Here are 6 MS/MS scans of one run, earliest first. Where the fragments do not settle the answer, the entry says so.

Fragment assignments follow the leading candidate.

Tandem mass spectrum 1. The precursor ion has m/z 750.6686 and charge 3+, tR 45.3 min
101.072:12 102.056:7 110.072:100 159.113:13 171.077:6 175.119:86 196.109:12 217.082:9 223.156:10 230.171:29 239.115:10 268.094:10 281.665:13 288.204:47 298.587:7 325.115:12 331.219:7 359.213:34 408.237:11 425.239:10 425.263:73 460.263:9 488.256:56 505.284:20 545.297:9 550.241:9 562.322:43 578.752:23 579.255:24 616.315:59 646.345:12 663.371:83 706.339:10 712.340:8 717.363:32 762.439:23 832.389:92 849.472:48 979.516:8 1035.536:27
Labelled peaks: 175.119 -> y1; 288.204 -> y2; 425.263 -> y3; 562.322 -> y4; 281.665 -> y4^2; 663.371 -> y5; 762.439 -> y6; 849.472 -> y7; 425.239 -> y7^2; 1035.536 -> y9; 359.213 -> b1; 488.256 -> b2; 616.315 -> b3; 717.363 -> b4; 832.389 -> b5; 408.237 -> y3-NH3; 545.297 -> y4-NH3; 646.345 -> y5-NH3; 331.219 -> a1; 460.263 -> a2; 217.082 -> internal TD; 239.115 -> internal TH; 101.072 -> imm. Q; 102.056 -> imm. E; 110.072 -> imm. H; 230.171 -> tag ion
Match: [TMT6plex]-EEQTDTS[Phospho]DGESVTHHIR (prob. 0.55); else [TMT6plex]-EEQTDT[Phospho]SDGESVTHHIR (prob. 0.45)
The site of the modification is ambiguous.
Taxon: Mus musculus

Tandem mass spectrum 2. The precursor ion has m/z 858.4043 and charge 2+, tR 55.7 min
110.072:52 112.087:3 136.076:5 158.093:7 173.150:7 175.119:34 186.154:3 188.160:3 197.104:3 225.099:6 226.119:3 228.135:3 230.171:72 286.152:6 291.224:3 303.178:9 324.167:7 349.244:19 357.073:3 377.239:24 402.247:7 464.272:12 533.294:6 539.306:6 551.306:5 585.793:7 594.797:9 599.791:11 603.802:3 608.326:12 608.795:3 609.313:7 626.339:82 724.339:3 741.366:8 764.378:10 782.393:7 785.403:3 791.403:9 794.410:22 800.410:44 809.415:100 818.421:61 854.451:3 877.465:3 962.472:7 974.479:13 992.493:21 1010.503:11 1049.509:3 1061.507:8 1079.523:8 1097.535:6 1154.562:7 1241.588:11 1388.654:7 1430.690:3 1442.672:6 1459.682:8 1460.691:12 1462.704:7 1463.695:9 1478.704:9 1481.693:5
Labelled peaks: 175.119 -> y1; 303.178 -> y2; 402.247 -> y3; 539.306 -> y4; 626.339 -> y5; 741.366 -> y6; 854.451 -> y7; 377.239 -> b1; 464.272 -> b2; 551.306 -> b3; 608.326 -> b4; 158.093 -> y1-NH3; 286.152 -> y2-NH3; 609.313 -> y5-NH3; 724.339 -> y6-NH3; 1010.503 -> y9-H3PO4; 1154.562 -> y11-H3PO4; 1241.588 -> y12-H3PO4; 533.294 -> b3-H2O; 764.378 -> b6-H3PO4; 877.465 -> b7-H3PO4; 992.493 -> b8-H3PO4; 1079.523 -> b9-H3PO4; 608.795 -> b10-H3PO4^2; 349.244 -> a1; 809.415 -> prec-H3PO4^2; 197.104 -> internal SH-CO; 225.099 -> internal SH; 228.135 -> internal VQ; 324.167 -> internal SHV; 110.072 -> imm. H; 112.087 -> imm. R-NH3; 230.171 -> tag ion
Match: [TMT6plex]-FSSGSS[Phospho]IDSHVQR (prob. 0.55); else [TMT6plex]-FSSGS[Phospho]SIDSHVQR (prob. 0.45)
The site of the modification is ambiguous.
Taxon: Mus musculus

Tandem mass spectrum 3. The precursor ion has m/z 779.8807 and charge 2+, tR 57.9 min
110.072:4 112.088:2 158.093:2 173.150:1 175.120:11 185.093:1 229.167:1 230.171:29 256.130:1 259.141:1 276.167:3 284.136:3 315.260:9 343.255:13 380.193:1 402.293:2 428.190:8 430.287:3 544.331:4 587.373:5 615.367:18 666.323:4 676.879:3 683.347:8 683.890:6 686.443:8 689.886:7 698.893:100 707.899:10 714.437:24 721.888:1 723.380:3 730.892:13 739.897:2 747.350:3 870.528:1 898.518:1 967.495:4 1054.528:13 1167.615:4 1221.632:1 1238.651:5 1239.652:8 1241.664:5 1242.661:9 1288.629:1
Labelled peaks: 175.120 -> y1; 276.167 -> y2; 343.255 -> b1; 430.287 -> b2; 544.331 -> b4; 615.367 -> b5; 714.437 -> b6; 898.518 -> b8; 158.093 -> y1-NH3; 259.141 -> y2-NH3; 747.350 -> y7-H3PO4; 315.260 -> a1; 402.293 -> a2; 587.373 -> a5; 686.443 -> a6; 870.528 -> a8; 730.892 -> prec-H3PO4^2; 256.130 -> internal PSA; 112.088 -> imm. R-NH3; 230.171 -> tag ion
Match: [TMT6plex]-LSGGAVPSAS[Phospho]M[Oxidation]TR (prob. 0.85); else [TMT6plex]-LSGGAVPS[Phospho]ASM[Oxidation]TR (prob. 0.15)
The site of the modification is ambiguous.
Chemical formula: C58[13C]4H109N17[15N]O24PS | Calculated monoisotopic mass: 1557.7425 Da | Intensity explained: 42% | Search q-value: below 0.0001 | Taxon: Mus musculus

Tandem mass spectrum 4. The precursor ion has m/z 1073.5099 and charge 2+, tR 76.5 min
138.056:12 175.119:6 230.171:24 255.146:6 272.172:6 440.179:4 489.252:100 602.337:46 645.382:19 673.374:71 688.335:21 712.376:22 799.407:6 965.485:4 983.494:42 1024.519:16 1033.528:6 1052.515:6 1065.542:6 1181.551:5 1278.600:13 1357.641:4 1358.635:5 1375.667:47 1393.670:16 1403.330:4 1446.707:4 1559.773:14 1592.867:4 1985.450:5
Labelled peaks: 175.119 -> y1; 272.172 -> y2; 712.376 -> y7; 799.407 -> y8; 983.494 -> y10; 489.252 -> b3; 602.337 -> b4; 673.374 -> b5; 255.146 -> y2-NH3; 965.485 -> y10-H2O; 1052.515 -> y11-H3PO4; 1181.551 -> y12-H3PO4; 1278.600 -> y13-H3PO4; 1375.667 -> y14-H3PO4; 688.335 -> y14-H3PO4^2; 1446.707 -> y15-H3PO4; 1559.773 -> y16-H3PO4; 1065.542 -> b9-H3PO4; 645.382 -> a5; 1024.519 -> prec-H3PO4^2; 230.171 -> tag ion
Match: [TMT6plex]-SGDLAPPES[Phospho]PSSPGQASPR (prob. 0.99)
Chemical formula: C84[13C]4H142N24[15N]O35P | Calculated monoisotopic mass: 2144.9942 Da | Intensity explained: 89% | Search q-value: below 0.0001 | Taxon: Mus musculus

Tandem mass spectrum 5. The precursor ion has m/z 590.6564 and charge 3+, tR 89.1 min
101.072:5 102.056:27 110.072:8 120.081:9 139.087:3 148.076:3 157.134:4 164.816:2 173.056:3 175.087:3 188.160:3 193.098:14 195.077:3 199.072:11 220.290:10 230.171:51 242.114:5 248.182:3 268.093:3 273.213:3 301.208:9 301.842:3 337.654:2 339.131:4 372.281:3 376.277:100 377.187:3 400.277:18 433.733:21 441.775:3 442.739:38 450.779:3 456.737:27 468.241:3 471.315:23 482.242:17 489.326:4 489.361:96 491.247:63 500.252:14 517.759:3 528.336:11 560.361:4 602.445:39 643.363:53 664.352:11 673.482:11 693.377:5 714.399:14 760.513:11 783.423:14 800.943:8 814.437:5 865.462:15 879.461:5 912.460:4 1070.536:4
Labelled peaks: 376.277 -> y1; 489.361 -> y2; 602.445 -> y3; 673.482 -> y4; 760.513 -> y5; 301.208 -> b1; 400.277 -> b2; 471.315 -> b3; 528.336 -> b4; 643.363 -> b5; 714.399 -> b6; 783.423 -> b7-H3PO4; 912.460 -> b8-H3PO4; 1070.536 -> b10-H3PO4; 273.213 -> a1; 372.281 -> a2; 173.056 -> internal GD; 102.056 -> imm. E; 230.171 -> tag ion
Match: [TMT6plex]-AVAGDAS[Phospho]ESALLK[TMT6plex] (prob. 0.99)
Chemical formula: C68[13C]8H131N16[15N]2O27P | Calculated monoisotopic mass: 1768.9378 Da | Intensity explained: 58% | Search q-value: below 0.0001 | Taxon: Mus musculus

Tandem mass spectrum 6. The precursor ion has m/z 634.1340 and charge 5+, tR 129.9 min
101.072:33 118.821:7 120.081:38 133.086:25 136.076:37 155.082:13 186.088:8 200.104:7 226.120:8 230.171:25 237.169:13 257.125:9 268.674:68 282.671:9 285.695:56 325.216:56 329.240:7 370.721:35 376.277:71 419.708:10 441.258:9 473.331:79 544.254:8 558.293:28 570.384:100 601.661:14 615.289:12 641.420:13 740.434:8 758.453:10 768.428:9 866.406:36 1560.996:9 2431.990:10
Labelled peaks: 376.277 -> y1; 473.331 -> y2; 237.169 -> y2^2; 570.384 -> y3; 285.695 -> y3^2; 641.420 -> y4; 329.240 -> b1; 866.406 -> b5; 558.293 -> b3-H3PO4; 768.428 -> b5-H3PO4; 155.082 -> internal PG; 186.088 -> internal QG; 200.104 -> internal AQ; 226.120 -> internal GAP; 257.125 -> internal QGA; 101.072 -> imm. Q; 120.081 -> imm. F; 136.076 -> imm. Y; 230.171 -> tag ion
Match: [TMT6plex]-VC[Carbamidomethyl]S[Phospho]PIISGLYQGAGAPGAGGFGAQAPPK[TMT6plex] (prob. 0.90)
Chemical formula: C133[13C]8H223N34[15N]2O42PS | Calculated monoisotopic mass: 3165.6088 Da | Intensity explained: 67% | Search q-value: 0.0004

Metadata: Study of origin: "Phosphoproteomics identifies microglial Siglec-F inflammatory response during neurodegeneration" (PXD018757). Origin (species): Mus musculus. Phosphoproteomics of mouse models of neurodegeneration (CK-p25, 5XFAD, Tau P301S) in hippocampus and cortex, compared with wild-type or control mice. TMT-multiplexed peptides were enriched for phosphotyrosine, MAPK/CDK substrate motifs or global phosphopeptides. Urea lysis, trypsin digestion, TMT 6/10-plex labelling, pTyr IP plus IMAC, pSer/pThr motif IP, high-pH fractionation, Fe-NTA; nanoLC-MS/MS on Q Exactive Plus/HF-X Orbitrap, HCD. Sample details: method: TMT labelled, phosphopeptide enrichment, LC-MS/MS. Digestion was done with trypsin. Fragmentation: HCD.